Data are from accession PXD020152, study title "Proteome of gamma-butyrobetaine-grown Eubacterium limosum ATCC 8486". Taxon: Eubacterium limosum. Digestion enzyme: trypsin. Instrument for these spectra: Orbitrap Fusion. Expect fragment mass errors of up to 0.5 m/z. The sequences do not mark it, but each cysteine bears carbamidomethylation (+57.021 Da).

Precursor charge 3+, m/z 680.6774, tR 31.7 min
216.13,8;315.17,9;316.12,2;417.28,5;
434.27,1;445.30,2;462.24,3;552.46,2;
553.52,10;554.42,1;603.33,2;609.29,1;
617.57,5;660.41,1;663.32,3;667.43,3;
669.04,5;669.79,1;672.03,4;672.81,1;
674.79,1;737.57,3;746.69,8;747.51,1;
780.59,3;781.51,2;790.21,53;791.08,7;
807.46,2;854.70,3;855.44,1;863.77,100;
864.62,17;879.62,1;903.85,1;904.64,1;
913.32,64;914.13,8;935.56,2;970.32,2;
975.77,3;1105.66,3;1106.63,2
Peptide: TNVFSEEKPEVLDYIEK (near certain, 99%)
Modified residues: none | Elemental formula: C92H142N20O32 | Cleavages seen: 9 of 16 | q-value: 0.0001 | Species: Eubacterium limosum | Observed mass: 2039.010 Da | Order not fixed by the main ion series: T1-N2, P9-V11, Y14-K17
Ions assigned:
b(2) 216.13
b(3) 315.17
b(4)-NH3 445.30
b(4) 462.24
y(4) 552.46
y(9)++ 553.52
y(10)++ 617.57
y(5) 667.43
y(12)-H2O++ 737.57
y(12)++ 746.69
y(6) 780.59
y(6) M+1 781.51
y(13)++ 790.21
y(14)-H2O++ 854.70
y(14)++ 863.77
y(15)++ 913.32
b(8) 935.56
y(9) 1105.66
y(9) M+1 1106.63